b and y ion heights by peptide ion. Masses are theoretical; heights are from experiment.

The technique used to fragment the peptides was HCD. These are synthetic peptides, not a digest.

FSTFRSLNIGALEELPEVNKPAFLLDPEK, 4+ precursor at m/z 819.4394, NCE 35
147.113   168 "y1"
187.108   26 "y3 2+"
235.108   113 "b2"
276.155   79 "y2"
373.208   999 "y3"
477.246   80 "b8 2+"
483.224   15 "b4"
488.235   157 "y4"
515.284   37 "y9 2+"
532.959   47 "y14 3+"
533.788   32 "b9 2+"
562.298   99 "b10 2+"
579.332   28 "y10 2+"
597.817   101 "b11 2+"
601.319   104 "y5"
636.353   49 "y11 2+"
639.325   58 "b5"
654.359   42 "b12 2+"
685.888   50 "y12 2+"
714.403   81 "y6"
718.880   35 "b13 2+"
726.357   40 "b6"
750.409   50 "y13 2+"
798.935   555 "y14 2+"
839.441   95 "b7"
855.477   105 "y15 2+"
861.472   52 "y7"
919.999   76 "y16 2+"
932.509   38 "y8"
953.484   371 "b8"
980.534   28 "y26 3+"
984.520   80 "y17 2+"
1029.562   410 "y9"
1041.062   29 "y18 2+"
1066.568   97 "b9"
1076.580   25 "y19 2+"
1123.589   117 "b10"
1123.594   117 "b20 2+"
1157.656   70 "y10"
1194.627   264 "b11"
1271.699   106 "y11"
1307.711   46 "b12"
1370.768   31 "y12"
1565.796   33 "b14"
1596.863   122 "y14"

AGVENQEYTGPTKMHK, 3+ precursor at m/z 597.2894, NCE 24
129.066   30 "b2"
147.113   72 "y1"
228.134   126 "b3"
357.177   66 "b4"
371.207   36 "y6 2+"
399.718   38 "y7 2+"
450.242   30 "y8 2+"
471.220   34 "b5"
531.774   69 "y9 2+"
596.295   175 "y10 2+"
660.324   125 "y11 2+"
717.346   559 "y12 2+"
728.321   47 "b7"
781.867   999 "y13 2+"
798.429   33 "y7"
822.378   72 "b15 2+"
831.401   223 "y14 2+"
859.912   233 "y15 2+"
899.477   29 "y8"
1062.540   19 "y9"

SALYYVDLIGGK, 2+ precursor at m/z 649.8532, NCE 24
147.113   14 "y1"
159.076   210 "b2"
204.134   35 "y2"
261.156   183 "y3"
272.160   659 "b3"
374.240   61 "y4"
432.745   19 "y8 2+"
435.224   207 "b4"
487.324   52 "y5"
514.277   66 "y9 2+"
570.819   171 "y10 2+"
598.287   77 "b5"
602.351   200 "y6"
606.337   5 "y11 2+"
697.356   25 "b6"
701.419   425 "y7"
812.383   13 "b7"
864.483   999 "y8"
925.467   22 "b8"
1027.546   692 "y9"
1038.551   15 "b9"
1095.572   3 "b10"
1140.630   122 "y10"
1211.667   4 "y11"

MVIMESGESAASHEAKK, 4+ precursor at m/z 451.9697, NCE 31
147.113   276 "y1"
231.116   503 "b2"
275.208   82 "y2"
306.677   71 "y5 2+"
344.200   572 "b3"
346.245   89 "y3"
350.193   97 "y6 2+"
385.711   365 "y7 2+"
421.230   343 "y8 2+"
464.746   999 "y9 2+"
475.241   100 "b4"
529.267   145 "y10 2+"
557.778   463 "y11 2+"
601.294   317 "y12 2+"
604.283   82 "b5"
612.346   125 "y5"
665.815   137 "y13 2+"
699.378   258 "y6"
731.336   227 "y14 2+"
770.416   312 "y7"
841.453   118 "y8"
928.485   137 "y9"

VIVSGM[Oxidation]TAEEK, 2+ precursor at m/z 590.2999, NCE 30
147.113   68 "y1"
213.160   771 "b2"
276.155   46 "y2"
312.228   87 "b3"
391.173   22 "y7 2+"
399.260   17 "b4"
405.198   33 "y3"
434.689   27 "y8 2+"
476.235   46 "y4"
484.224   170 "y9 2+"
540.766   20 "y10 2+"
577.283   50 "y5"
724.318   29 "y6"
781.340   212 "y7"
868.372   712 "y8"
904.444   81 "b9"
967.440   999 "y9"
1080.524   26 "y10"

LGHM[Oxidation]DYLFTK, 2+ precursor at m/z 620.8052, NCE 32
147.113   509 "y1"
171.113   36 "b2"
248.160   731 "y2"
308.172   478 "b3"
367.152   24 "b6 2+"
395.229   378 "y3"
423.694   25 "b7 2+"
455.207   92 "b4"
497.229   14 "b8 2+"
508.313   80 "y4"
535.752   999 "y8 2+"
547.752   22 "b9 2+"
564.263   513 "y9 2+"
570.234   82 "b5"
671.376   190 "y5"
733.297   257 "b6"
786.403   234 "y6"
846.381   243 "b7"
933.439   276 "y7"
993.450   133 "b8"
1070.498   18 "y8"
1094.498   25 "b9"
1127.519   25 "y9"

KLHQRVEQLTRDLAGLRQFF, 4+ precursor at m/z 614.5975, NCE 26
166.086   99 "y1"
242.186   40 "b2"
313.155   15 "y2"
332.206   15 "b5 2+"
379.245   24 "b3"
381.740   20 "b6 2+"
446.262   39 "b7 2+"
502.283   44 "b12 3+"
650.362   64 "y16 3+"
662.362   29 "y11 2+"
672.392   44 "b17 3+"
693.048   232 "y17 3+"
718.904   16 "y12 2+"
738.735   999 "y18 3+"
764.101   19 "b19 3+"
767.420   23 "y6"
776.429   681 "y19 3+"
782.933   44 "y13 2+"
809.463   13 "b13 2+"
838.457   24 "y7"
847.455   24 "y14 2+"
896.989   17 "y15 2+"
951.541   16 "y8"

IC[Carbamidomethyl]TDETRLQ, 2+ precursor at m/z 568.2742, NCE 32
147.076   524 "y1"
260.160   83 "y2"
274.122   183 "b2"
511.732   145 "y8 2+"
517.309   152 "y4"
646.352   228 "y5"
761.379   348 "y6"
862.427   999 "y7"
989.472   54 "b8"
1022.457   342 "y8"

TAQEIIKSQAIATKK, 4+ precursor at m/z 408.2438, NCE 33
126.090   8 "y3 3+"
147.113   369 "y1"
173.092   346 "b2"
188.631   10 "y3 2+"
211.143   14 "y6 3+"
224.150   73 "y4 2+"
275.208   307 "y2"
280.692   30 "y5 2+"
301.151   118 "b3"
363.233   11 "y10 3+"
376.255   291 "y3"
392.732   15 "b7 2+"
423.756   33 "y8 2+"
430.193   212 "b4"
436.248   33 "b8 2+"
447.293   999 "y4"
487.803   232 "y9 2+"
510.307   20 "y14 3+"
543.277   90 "b5"
544.345   160 "y10 2+"
560.377   177 "y5"
600.887   60 "y11 2+"
631.414   115 "y6"
665.409   99 "y12 2+"
729.438   9 "y13 2+"
759.472   32 "y7"
846.504   174 "y8"
871.488   28 "b8"
974.599   58 "y9"
999.547   10 "b9"
1070.584   9 "b10"
1087.683   14 "y10"

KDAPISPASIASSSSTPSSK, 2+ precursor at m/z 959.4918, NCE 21
244.129   278 "b2"
315.166   435 "b3"
418.230   999 "y4"
525.303   484 "b5"
606.309   240 "y6"
612.335   931 "b6"
693.341   297 "y7"
802.412   339 "y17 2+"
837.931   888 "y18 2+"
867.405   446 "y9"
895.444   474 "y19 2+"
938.443   535 "y10"
1051.578   288 "b11"
1138.559   312 "y12"
1306.649   784 "y14"
1393.681   452 "y15"
1500.754   503 "b16"
1603.817   509 "y17"

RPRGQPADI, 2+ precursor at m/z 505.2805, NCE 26
132.102   11 "y1"
247.129   17 "y2"
254.161   35 "b2"
298.175   28 "b5 2+"
346.701   10 "b6 2+"
382.220   42 "b7 2+"
410.262   14 "b3"
415.219   43 "y4"
439.733   999 "b8 2+"
595.342   19 "b5"
756.400   33 "y7"
853.453   36 "y8"